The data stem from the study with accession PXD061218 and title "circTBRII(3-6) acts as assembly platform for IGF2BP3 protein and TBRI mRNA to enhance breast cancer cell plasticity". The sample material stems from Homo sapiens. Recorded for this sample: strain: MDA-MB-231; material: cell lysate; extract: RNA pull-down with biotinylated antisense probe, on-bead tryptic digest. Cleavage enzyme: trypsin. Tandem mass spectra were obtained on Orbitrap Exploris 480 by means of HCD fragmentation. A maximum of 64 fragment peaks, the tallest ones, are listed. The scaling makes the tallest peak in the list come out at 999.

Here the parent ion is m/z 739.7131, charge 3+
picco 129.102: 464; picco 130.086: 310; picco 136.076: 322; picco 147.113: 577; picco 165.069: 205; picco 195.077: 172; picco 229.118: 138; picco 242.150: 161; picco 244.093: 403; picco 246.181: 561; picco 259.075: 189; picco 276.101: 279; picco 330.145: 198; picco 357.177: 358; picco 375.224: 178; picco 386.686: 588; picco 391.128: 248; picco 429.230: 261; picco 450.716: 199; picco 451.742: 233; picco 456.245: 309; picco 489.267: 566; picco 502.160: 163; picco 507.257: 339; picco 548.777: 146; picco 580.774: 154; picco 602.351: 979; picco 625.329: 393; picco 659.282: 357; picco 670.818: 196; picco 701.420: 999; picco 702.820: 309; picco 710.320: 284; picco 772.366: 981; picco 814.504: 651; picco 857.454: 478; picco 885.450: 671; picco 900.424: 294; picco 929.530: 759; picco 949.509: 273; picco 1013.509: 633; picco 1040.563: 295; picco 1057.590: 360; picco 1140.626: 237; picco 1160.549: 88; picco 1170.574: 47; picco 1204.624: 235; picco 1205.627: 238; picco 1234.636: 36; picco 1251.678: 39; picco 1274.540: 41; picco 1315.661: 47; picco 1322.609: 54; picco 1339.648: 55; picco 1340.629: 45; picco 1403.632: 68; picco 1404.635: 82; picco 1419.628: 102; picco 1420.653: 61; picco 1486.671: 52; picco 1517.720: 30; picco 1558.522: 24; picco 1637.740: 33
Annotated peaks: {"y1+": 147.113, "y2+": 246.181, "y3+": 375.224, "y4+": 489.267, "y5+": 602.351, "y6+": 701.420, "y7+": 814.504, "y8+": 929.530, "y9+": 1057.590, "y10+": 1204.624, "b5+": 625.329, "b6+": 772.366, "b6++": 386.686, "b7+": 885.450, "b8+": 1013.509, "b8++": 507.257, "b9+": 1160.549, "b9++": 580.774, "b11+": 1403.632, "y1-H2O+": 129.102, "y1-NH3+": 130.086, "y9-NH3+": 1040.563, "y10-CH4SO+": 1140.626, "y11-NH3+": 1315.661, "b8-CH4SO+": 949.509, "a7+": 857.454, "int DI": 229.118, "int LQ": 242.150, "int QD": 244.093, "int QM[Oxidation]": 276.101, "int QDI": 357.177, "int M[Oxidation]QD": 391.128, "int QDIV": 456.245, "int PREEM[Oxidation]": 659.282, "y10+ M+1": 1205.627, "b11+ M+1": 1404.635}
Plausible peptides:
#1 IPREEM[Oxidation]LQM[Oxidation]QDIVLNEVK [99%]
PTMs: oxidation on M6 and oxidation on M9
Calculated mass: 2216.1181 Da
Precursor mass error: -0.3 ppm
Matched intensity: 79%
Bonds covered: 13 of 17
Protein: DNA polymerase beta (POLB, P06746)
Residues: 150-167